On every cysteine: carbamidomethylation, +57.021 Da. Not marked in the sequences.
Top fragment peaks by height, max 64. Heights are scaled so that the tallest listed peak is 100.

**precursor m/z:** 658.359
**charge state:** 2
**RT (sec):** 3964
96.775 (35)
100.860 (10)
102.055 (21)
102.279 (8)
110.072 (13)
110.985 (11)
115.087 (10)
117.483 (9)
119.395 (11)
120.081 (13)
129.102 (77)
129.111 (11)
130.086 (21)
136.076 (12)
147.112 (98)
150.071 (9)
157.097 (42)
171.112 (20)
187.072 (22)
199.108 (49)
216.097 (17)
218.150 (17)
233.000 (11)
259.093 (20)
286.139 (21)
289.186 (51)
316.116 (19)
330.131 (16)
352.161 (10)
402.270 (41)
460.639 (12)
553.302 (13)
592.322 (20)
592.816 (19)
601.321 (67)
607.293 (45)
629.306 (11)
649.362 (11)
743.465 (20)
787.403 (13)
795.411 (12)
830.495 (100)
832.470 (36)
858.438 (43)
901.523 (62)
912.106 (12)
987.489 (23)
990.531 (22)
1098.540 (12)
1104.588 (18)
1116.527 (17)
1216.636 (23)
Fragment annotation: 147.112 [y1 +K]; 218.150 [y2 +A]; 289.186 [y3 +A]; 402.270 [y4 +I]; 743.465 [y7 +EVI]; 830.495 [y8 +S]; 1216.636 [y12]; 157.097 [b2 +VG]; 286.139 [b3 +E]; 130.086 [y1-NH3]; 129.102 [a2]; 187.072 [int(GE)]; 259.093 [int(EE)]; 330.131 [int(EEA)]; 102.055 [immonium E]
Candidates:
- VGEEASEVIIAAK (confidence 0.99)
Modified residues: none | Monoisotopic mass: 1314.7031 Da | Bond coverage: 9 of 12 | Protein's organism: Bacillus subtilis

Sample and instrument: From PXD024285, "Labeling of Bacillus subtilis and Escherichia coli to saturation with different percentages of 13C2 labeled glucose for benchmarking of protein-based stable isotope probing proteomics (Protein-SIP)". The study's record names Escherichia coli and Bacillus subtilis subsp. subtilis 6051-HGW. Sample conditions: strain: ATCC 6051; material: cells; medium: Bacillus minimal medium with glucose; treatment: glucose-2-13C labeling; dose: 0% 13C2 glucose (natural abundance). Protein cleavage by trypsin. Data were collected with HCD fragmentation on Q Exactive Plus.